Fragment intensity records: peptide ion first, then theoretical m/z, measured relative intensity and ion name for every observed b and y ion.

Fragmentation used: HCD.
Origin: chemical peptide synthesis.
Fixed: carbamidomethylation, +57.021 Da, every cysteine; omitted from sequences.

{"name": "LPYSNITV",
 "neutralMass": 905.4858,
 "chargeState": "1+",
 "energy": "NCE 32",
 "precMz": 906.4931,
 "mzs": [211.144, 219.134, 332.218, 374.207, 461.239, 575.282, 688.366, 789.414, 793.409],
 "intensities": [39, 8, 2, 24, 19, 100, 31, 5, 11],
 "assignment": ["b2", "y2", "y3", "b3", "b4", "b5", "b6", "b7", "y7"]}

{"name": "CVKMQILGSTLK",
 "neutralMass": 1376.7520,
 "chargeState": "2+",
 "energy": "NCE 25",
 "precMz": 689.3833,
 "mzs": [147.113, 260.106, 260.197, 361.245, 388.201, 437.238, 448.277, 465.749, 505.298, 509.265, 519.242, 559.834, 609.368, 618.382, 647.300, 731.466, 760.384, 859.525, 873.469, 930.490, 990.565, 1017.522, 1118.660, 1231.654],
 "intensities": [29, 55, 19, 10, 16, 3, 8, 4, 45, 3, 25, 100, 9, 32, 16, 28, 19, 44, 19, 6, 90, 8, 65, 17],
 "assignment": ["y1", "b2", "y2", "y3", "b3", "b7^2", "y4", "b8^2", "y5", "b9^2", "b4", "y10^2", "y11^2", "y6", "b5", "y7", "b6", "y8", "b7", "b8", "y9", "b9", "y10", "b11"]}

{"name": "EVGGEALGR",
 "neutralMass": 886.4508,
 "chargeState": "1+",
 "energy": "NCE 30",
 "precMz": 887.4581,
 "mzs": [175.119, 232.140, 286.140, 343.161, 345.224, 416.262, 472.204, 543.241, 545.304, 602.326, 656.325, 659.347, 758.416],
 "intensities": [62, 11, 6, 10, 8, 100, 12, 43, 9, 12, 13, 8, 96],
 "assignment": ["y1", "y2", "b3", "b4", "y3", "y4", "b5", "b6", "y5", "y6", "b7", "y7", "y8"]}

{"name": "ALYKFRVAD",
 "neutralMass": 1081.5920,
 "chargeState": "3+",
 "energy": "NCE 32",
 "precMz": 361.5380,
 "mzs": [134.045, 185.128, 205.082, 368.211, 390.232, 449.743, 460.251, 475.285, 607.320, 735.415, 898.478],
 "intensities": [9, 5, 4, 13, 5, 7, 12, 2, 100, 44, 11],
 "assignment": ["y1", "b2", "y2", "y6^2", "b6^2", "y7^2", "y4", "b8^2", "y5", "y6", "y7"]}

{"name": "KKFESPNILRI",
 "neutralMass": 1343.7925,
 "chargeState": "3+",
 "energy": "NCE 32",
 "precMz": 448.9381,
 "mzs": [129.102, 132.102, 257.197, 288.203, 310.674, 359.200, 363.237, 401.287, 404.266, 416.222, 471.274, 514.371, 533.308, 620.340, 628.414, 717.393, 725.467, 831.436],
 "intensities": [39, 14, 4, 41, 3, 9, 22, 100, 3, 4, 2, 67, 3, 26, 60, 2, 24, 14],
 "assignment": ["b2^2", "y1", "b2", "y2", "b5^2", "b6^2", "y6^2", "y3", "b3", "b7^2", "y8^2", "y4", "b4", "b5", "y5", "b6", "y6", "b7"]}

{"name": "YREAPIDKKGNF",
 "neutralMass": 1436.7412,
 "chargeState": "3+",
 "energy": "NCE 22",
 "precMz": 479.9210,
 "mzs": [166.086, 260.629, 280.129, 297.174, 309.156, 320.172, 354.687, 365.698, 423.211, 449.214, 459.756, 465.246, 495.274, 520.251, 551.306, 559.796, 579.817, 593.341, 617.304, 636.838, 637.846, 708.367, 730.388, 821.452, 845.415, 973.510],
 "intensities": [29, 9, 2, 49, 100, 2, 19, 12, 11, 11, 19, 37, 14, 85, 8, 3, 6, 13, 9, 62, 13, 78, 14, 14, 35, 3],
 "assignment": ["y1", "b4^2", "y2", "y5^2", "b5^2", "b2", "y6^2", "b6^2", "b7^2", "b3", "y8^2", "y4", "y9^2", "b4", "b9^2", "y10^2", "b10^2", "y5", "b5", "b11^2", "y11^2", "y6", "b6", "y7", "b7", "b8"]}

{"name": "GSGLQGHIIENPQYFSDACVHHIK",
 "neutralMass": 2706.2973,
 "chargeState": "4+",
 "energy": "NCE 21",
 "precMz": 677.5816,
 "mzs": [145.061, 315.166, 432.729, 496.762, 533.759, 534.589, 553.783, 572.603, 602.309, 607.293, 637.305, 666.339, 688.824, 747.870, 750.389, 752.854, 755.701, 798.387, 801.380, 836.081, 855.089, 858.402, 863.473, 922.923, 992.516, 1106.559],
 "intensities": [10, 5, 5, 5, 5, 100, 15, 10, 5, 25, 5, 20, 40, 5, 5, 10, 15, 20, 65, 5, 40, 15, 5, 10, 10, 25],
 "assignment": ["b2", "b4", "y7^2", "b10^2", "y9^2", "y13^3", "b11^2", "y14^3", "b12^2", "y10^2", "b7", "b13^2", "y11^2", "b14^2", "b8", "y12^2", "y19^3", "y20^3", "y13^2", "y21^3", "y22^3", "y14^2", "b9", "y15^2", "b10", "b11"]}

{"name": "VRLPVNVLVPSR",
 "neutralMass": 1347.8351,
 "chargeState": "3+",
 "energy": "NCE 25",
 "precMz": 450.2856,
 "mzs": [175.119, 180.106, 229.640, 233.660, 262.151, 283.195, 340.216, 359.204, 369.261, 389.750, 446.292, 458.272, 495.827, 565.382, 571.356, 670.425, 679.425, 778.493, 784.468, 891.577, 990.646],
 "intensities": [5, 9, 4, 6, 2, 2, 23, 100, 8, 40, 7, 82, 1, 23, 79, 12, 73, 45, 5, 17, 1],
 "assignment": ["y1", "y3^2", "y4^2", "b4^2", "y2", "b5^2", "b6^2", "y3", "b3", "b7^2", "b8^2", "y4", "b9^2", "b5", "y5", "y6", "b6", "b7", "y7", "b8", "b9"]}

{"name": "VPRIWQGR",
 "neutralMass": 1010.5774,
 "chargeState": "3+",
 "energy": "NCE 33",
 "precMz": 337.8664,
 "mzs": [175.119, 197.128, 232.140, 353.230, 360.199, 408.235, 456.762, 546.278, 659.362],
 "intensities": [25, 1, 12, 2, 12, 10, 100, 18, 25],
 "assignment": ["y1", "b2", "y2", "b3", "y3", "y6^2", "y7^2", "y4", "y5"]}